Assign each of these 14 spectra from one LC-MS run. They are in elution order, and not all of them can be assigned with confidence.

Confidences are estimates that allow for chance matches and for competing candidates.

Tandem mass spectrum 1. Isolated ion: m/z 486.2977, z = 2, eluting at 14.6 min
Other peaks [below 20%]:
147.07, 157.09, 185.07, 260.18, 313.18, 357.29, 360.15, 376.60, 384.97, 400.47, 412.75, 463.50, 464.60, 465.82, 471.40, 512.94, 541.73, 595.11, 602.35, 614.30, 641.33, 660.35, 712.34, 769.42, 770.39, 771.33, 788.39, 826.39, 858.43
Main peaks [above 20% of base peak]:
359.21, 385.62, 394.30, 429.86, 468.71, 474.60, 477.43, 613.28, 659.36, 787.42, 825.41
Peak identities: y1 at 147.07, a2 at 157.09, b2 at 185.07, y2 at 260.18, b3 at 313.18, y3 at 359.21, y3 M+1 at 360.15, y7++ at 394.30, y8++ at 429.86, parent-H2O++ at 477.43, y5 at 602.35, b6 at 613.28, b6 M+1 at 614.30, y6-H2O at 641.33, y6 at 659.36, y6 M+1 at 660.35, b7 at 712.34, y7-H2O at 769.42, y7-NH3 at 770.39, y7-NH3 M+1 at 771.33, y7 at 787.42, y7 M+1 at 788.39, b8 at 825.41, b8 M+1 at 826.39, y8 at 858.43
Assignment: IAQGKDVLK
P(correct): 99%
Could also be: none

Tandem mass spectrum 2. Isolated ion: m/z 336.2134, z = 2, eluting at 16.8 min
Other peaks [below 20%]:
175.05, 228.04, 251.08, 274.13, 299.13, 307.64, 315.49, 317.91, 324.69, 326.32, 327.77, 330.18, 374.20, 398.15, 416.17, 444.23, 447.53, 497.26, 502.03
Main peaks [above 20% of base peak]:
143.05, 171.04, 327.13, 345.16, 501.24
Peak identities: a2 at 143.05, b2 at 171.04, y1 at 175.05, b3 at 228.04, y2 at 274.13, y3 at 345.16, b5 at 398.15, y4 at 444.23, b6 at 497.26, y5 at 501.24
Assignment: GLGVAVR
P(correct): 95%
Could also be: none

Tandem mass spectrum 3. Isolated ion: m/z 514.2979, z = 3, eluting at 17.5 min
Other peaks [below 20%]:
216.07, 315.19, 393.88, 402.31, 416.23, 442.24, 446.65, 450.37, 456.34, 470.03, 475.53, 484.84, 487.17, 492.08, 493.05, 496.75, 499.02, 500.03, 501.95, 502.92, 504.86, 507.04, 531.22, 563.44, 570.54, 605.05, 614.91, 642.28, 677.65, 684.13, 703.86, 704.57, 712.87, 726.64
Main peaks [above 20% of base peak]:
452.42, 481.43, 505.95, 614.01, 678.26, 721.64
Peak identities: b3 at 315.19, b4 at 402.31, y4 at 416.23, y12+++ at 452.42, y13+++ at 481.43, y9++ at 505.95, b5 at 531.22, b10++ at 563.44, y10++ at 570.54, y11++ at 614.01, y6 at 642.28, y12++ at 678.26, y13++ at 721.64
Assignment: VSKSEVRLPEGALR
P(correct): 99%
Could also be: none

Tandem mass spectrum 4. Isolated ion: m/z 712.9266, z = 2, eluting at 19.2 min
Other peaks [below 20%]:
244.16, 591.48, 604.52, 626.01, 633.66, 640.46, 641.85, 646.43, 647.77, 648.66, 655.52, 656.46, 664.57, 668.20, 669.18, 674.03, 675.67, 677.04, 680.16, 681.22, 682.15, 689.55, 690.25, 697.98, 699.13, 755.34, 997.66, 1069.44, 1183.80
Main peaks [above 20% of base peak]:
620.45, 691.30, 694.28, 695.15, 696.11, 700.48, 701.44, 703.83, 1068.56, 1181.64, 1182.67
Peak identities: y2 or b3 at 244.16, y11++ or b12++ at 591.48, y12++ at 641.85, parent-H2O++ at 703.83, y7 at 755.34, y9 at 997.66, y10 or b11 at 1068.56, y11 at 1181.64, y11 M+1 at 1182.67
Assignment: AATLANKELGVIPK
P(correct): 95%
Could also be: none

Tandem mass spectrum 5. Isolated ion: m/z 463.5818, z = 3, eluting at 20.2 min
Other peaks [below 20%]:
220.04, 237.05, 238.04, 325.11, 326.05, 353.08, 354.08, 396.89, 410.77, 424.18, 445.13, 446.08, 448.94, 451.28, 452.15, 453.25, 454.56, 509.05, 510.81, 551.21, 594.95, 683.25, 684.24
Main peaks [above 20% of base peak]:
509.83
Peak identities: b4-H2O at 353.08, b4-H2O M+1 at 354.08, y6++ at 410.77, b5-H2O or y7-NH3++ at 452.15, y8++ at 509.83, y10++ at 594.95, y5 at 683.25, y5 M+1 at 684.24
Assignment: EAGLVVHPYTFR
P(correct): 90%
Could also be: none

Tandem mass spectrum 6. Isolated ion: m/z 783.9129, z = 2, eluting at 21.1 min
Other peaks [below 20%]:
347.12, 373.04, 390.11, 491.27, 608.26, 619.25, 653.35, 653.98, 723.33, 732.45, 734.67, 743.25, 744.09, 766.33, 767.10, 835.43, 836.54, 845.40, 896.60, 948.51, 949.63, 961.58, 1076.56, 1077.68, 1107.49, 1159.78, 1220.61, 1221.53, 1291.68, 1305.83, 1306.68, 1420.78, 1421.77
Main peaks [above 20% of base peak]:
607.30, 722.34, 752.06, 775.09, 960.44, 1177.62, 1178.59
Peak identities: y3 at 347.12, b3-NH3 at 373.04, b3 at 390.11, b4 at 491.27, y5 at 607.30, y5 M+1 at 608.26, b5 at 619.25, y11++ at 653.35, y6 at 722.34, y6 M+1 at 723.33, b6 at 732.45, parent-H2O++ at 775.09, y7 at 835.43, y7 M+1 at 836.54, b7 at 845.40, y8 at 948.51, y8 M+1 at 949.63, b8 at 960.44, b8 M+1 at 961.58, y9 at 1076.56, y9 M+1 at 1077.68, b9 at 1107.49, y10 at 1177.62, y10 M+1 at 1178.59, b10 at 1220.61, b10 M+1 at 1221.53, b11 at 1291.68, y11 at 1305.83, y11 M+1 at 1306.68, b12 at 1420.78, b12 M+1 at 1421.77
Assignment: M(ox)NKTQLIDFIAEK
P(correct): 99%
Could also be: none

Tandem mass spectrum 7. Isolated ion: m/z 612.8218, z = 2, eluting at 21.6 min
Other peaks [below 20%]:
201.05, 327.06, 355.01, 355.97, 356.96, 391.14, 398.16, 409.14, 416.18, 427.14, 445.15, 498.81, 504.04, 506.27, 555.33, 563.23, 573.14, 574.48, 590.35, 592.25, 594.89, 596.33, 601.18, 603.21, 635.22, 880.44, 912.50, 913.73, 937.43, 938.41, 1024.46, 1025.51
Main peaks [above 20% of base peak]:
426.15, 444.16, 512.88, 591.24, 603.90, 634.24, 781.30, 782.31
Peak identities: b2 at 201.05, b4-H2O at 327.06, y3 at 409.14, a5 at 416.18, b5-H2O at 426.15, b5-H2O M+1 at 427.14, b5 at 444.16, b5 M+1 at 445.15, y9++ at 512.88, a6 at 563.23, b6-H2O at 573.14, b6 at 591.24, b6 M+1 at 592.25, parent-H2O++ at 603.90, y5 at 634.24, y5 M+1 at 635.22, y6 at 781.30, y6 M+1 at 782.31, y7 at 880.44, y8 at 937.43, y8 M+1 at 938.41, y9 at 1024.46, y9 M+1 at 1025.51
Assignment: SLSGVFPQSFR
P(correct): 99%
Could also be: none

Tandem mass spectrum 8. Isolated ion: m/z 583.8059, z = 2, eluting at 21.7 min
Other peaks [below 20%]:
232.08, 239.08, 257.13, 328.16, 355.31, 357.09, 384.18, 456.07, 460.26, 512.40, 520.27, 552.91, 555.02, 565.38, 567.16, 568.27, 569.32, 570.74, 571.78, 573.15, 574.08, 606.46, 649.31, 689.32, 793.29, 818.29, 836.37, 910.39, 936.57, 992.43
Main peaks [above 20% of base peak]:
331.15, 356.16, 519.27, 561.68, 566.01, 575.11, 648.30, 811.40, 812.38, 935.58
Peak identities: y2 at 232.08, b2-H2O at 239.08, b2 at 257.13, a3 at 328.16, y3 at 331.15, b3 at 356.16, b3 M+1 at 357.09, y8++ at 456.07, y4 at 460.26, y9++ at 512.40, b4 at 519.27, b4 M+1 at 520.27, parent-H2O++ at 575.11, y6 at 648.30, y6 M+1 at 649.31, b6-H2O at 689.32, y7-H2O at 793.29, y7 at 811.40, y7 M+1 at 812.38, b7-H2O at 818.29, b7 at 836.37, y8 at 910.39, b8 at 935.58, b8 M+1 at 936.57, b9 at 992.43
Assignment: (ac)-TLVYSTEVGR
P(correct): 99%
Could also be: none

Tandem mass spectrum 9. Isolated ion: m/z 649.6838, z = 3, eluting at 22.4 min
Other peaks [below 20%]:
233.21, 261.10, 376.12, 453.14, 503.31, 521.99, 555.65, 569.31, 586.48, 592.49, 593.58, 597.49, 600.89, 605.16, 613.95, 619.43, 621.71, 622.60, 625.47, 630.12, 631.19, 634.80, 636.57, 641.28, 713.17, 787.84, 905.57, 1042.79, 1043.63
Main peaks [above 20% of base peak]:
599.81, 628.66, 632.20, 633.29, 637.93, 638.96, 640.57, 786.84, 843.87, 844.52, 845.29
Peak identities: a2 at 233.21, b2 at 261.10, b3 at 376.12, b7++ at 453.14, y4 at 503.31, y9++ at 521.99, y10++ at 599.81, b10-H2O++ at 613.95, y5 at 632.20, y12++ at 713.17, b13++ or y13++ at 786.84, y14++ or b14++ at 843.87, b7 at 905.57, y9 at 1042.79, y9 M+1 at 1043.63
Assignment: M(ox)IDFLLRPEIAEQISR
P(correct): 99%
Could also be: none

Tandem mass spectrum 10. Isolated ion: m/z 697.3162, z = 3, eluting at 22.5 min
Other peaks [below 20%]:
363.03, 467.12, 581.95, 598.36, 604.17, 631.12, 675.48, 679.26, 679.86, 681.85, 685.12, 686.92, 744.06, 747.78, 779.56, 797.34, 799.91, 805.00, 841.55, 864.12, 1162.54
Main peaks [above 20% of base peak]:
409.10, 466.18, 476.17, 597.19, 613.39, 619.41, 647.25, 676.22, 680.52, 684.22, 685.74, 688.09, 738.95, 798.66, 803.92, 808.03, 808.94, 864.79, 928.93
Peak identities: b3 at 363.03, y3 at 409.10, y4 at 466.18, y4 M+1 at 467.12, b4 at 476.17, b12++ at 581.95, y5 at 597.19, y5 M+1 at 598.36, b6 at 604.17, b13++ at 647.25, y6 at 684.22, y6 M+1 at 685.12, y14++ at 744.06, b15++ at 747.78, y15++ at 779.56, y7 at 797.34, b16-H2O++ at 803.92, y16++ at 808.03, b17++ at 841.55, y17++ at 864.79, b12 at 1162.54
Assignment: SFQIGADSGEAVMLSMGSM(ox)R
P(correct): 98%
Could also be: none

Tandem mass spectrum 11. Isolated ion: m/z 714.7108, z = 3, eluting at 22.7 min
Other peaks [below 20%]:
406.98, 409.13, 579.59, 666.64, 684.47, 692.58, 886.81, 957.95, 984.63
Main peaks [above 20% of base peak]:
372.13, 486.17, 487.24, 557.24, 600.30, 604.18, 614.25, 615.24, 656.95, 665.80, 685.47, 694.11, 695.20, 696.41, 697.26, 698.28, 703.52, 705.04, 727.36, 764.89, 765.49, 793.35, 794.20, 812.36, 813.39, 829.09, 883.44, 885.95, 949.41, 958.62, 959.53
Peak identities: y3 at 372.13, y4 at 486.17, y4 M+1 at 487.24, y5 at 557.24, b6 at 600.30, y6 at 614.25, y6 M+1 at 615.24, y12-H2O++ at 656.95, y12++ at 665.80, y7 at 727.36, b14++ at 764.89, b15++ at 793.35, b8 at 812.36, b8 M+1 at 813.39, b16++ at 829.09, b9 at 883.44, b17++ at 885.95, y18++ at 957.95
Assignment: VQASDVLVAQFEQIGANPQK
P(correct): 99%
Could also be: none

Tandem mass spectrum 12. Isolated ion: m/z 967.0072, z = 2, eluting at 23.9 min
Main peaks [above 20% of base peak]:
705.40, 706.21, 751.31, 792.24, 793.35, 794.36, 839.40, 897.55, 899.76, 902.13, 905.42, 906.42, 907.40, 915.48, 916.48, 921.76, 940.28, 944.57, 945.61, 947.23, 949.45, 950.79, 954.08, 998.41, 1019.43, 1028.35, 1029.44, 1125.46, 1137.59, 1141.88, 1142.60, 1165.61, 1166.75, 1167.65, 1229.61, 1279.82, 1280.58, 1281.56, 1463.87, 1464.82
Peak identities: y6 at 705.40, b8-NH3 at 751.31, y7 at 792.24, y7 M+1 at 793.35, b9-H2O at 897.55, y8 at 905.42, b9 at 915.48, b11 at 1141.88, y10 at 1165.61, y11 at 1279.82, y13 at 1463.87
Assignment: EGALVAINFLLSDEAQSR
P(correct): 90%
Could also be: none

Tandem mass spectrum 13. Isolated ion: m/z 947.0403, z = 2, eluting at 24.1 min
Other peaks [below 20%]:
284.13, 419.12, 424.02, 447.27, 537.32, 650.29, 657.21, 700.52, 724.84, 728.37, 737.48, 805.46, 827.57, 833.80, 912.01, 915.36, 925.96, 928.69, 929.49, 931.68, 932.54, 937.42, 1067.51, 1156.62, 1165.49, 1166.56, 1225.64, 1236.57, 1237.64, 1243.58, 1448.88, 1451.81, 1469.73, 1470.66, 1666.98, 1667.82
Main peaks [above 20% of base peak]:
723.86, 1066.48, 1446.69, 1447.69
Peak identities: b3 at 284.13, a4 at 419.12, y3 at 424.02, b4 at 447.27, y4 at 537.32, y5 at 650.29, b6 at 657.21, a7 at 700.52, y13++ at 723.86, b7 at 728.37, y6 at 737.48, y14++ at 805.46, b8 at 827.57, y15++ at 833.80, y8 at 937.42, y9 at 1066.48, y9 M+1 at 1067.51, b11 at 1156.62, y10 at 1165.49, y10 M+1 at 1166.56, b12-H2O at 1225.64, y11 at 1236.57, y11 M+1 at 1237.64, b12 at 1243.58, y13 at 1446.69, y13 M+1 at 1447.69, b14-H2O at 1451.81, b14 at 1469.73, b14 M+1 at 1470.66, y15 at 1666.98
Assignment: IIGYPIAVESLSLIYNK
P(correct): 99%
Could also be: none

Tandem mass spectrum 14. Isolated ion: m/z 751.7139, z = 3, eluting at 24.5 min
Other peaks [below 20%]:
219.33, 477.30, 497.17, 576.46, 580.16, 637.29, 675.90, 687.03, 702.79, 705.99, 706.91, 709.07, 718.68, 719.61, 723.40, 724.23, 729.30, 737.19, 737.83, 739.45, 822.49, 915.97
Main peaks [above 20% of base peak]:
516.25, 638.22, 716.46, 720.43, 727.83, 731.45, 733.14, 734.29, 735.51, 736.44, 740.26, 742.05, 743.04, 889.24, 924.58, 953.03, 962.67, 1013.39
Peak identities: y5 at 477.30, y6 at 576.46, b14++ at 716.46, y8 at 822.49, b17++ at 889.24, b18++ at 924.58, b19++ at 953.03, y19++ at 962.67, y20++ at 1013.39
Assignment: DLTPVAEIVSDYGAFVVAGDSK
P(correct): 60%
Could also be: none

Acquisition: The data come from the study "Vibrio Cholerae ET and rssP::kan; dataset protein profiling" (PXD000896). This sample is of Vibrio cholerae origin. The study asks how the rhomboid-like protease rhombosortase (RssP) affects the release of GlyGly-CTERM proteins such as the serine protease VesB by Vibrio cholerae. Culture supernatants of wild type and an rssP::kan insertion mutant grown in LB were pooled from three experiments, separated by SDS-PAGE into ten gel segments and compared by spectral counting. Pooled culture supernatants (20 µg protein) run on 10% Bis-Tris gel, cut into ten segments, reduced, alkylated, trypsin-digested; nanoLC-MS/MS on NanoAcquity with LTQ Orbitrap Velos, data-dependent top-15 acquisition. Sample details: strain: N16961 (El Tor O1); material: culture supernatant; genotype: rssP::kan (rhombosortase VC1981 insertion mutant); medium: LB broth; fraction: gel segment 10. The peptides come from proteins digested with trypsin. Instrument | LTQ Orbitrap Velos. The fragment scans are low resolution (about ±0.5 m/z).